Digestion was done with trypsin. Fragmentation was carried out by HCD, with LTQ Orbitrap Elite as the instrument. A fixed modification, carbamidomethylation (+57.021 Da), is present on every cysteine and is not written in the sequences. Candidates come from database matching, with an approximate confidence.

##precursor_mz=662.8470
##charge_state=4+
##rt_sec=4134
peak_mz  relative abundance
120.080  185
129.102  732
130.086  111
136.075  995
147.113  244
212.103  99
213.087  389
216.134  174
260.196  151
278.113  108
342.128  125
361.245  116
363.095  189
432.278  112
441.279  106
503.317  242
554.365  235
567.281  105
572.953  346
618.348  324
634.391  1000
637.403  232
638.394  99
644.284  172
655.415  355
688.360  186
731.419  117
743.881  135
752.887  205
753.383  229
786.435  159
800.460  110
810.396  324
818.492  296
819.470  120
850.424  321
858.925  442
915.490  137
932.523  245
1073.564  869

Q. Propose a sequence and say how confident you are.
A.
1. KAIQLTYNPDESSKPNMIDAATLK	confident, 99%

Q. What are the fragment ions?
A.
129.102: y(1)-18
130.086: y(1)-17
136.075: imm Y
147.113: y(1)
212.103: int. NP
213.087: int. PD
216.134: int. SK
260.196: y(2)
278.113: int. YN
342.128: int. PDE
361.245: y(3)
432.278: y(4)
441.279: b(4)
503.317: y(5)
554.365: b(5)
572.953: y(16)^3+
618.348: y(6)
637.403: b(6)-18
638.394: b(6)-17
644.284: int. PDESSK
655.415: b(6)
688.360: y(13)^2+
731.419: y(7)
743.881: y(14)-18^2+
752.887: y(14)^2+
753.383: y(14)^2+ M+1
800.460: b(7)-18
810.396: y(15)^2+
818.492: b(7)
850.424: y(16)-17^2+
858.925: y(16)^2+
915.490: b(8)-17
932.523: b(8)
1073.564: y(10)

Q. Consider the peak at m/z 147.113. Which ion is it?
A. m/z 147.113 represents y(1), namely the last residue (K), charge 1+.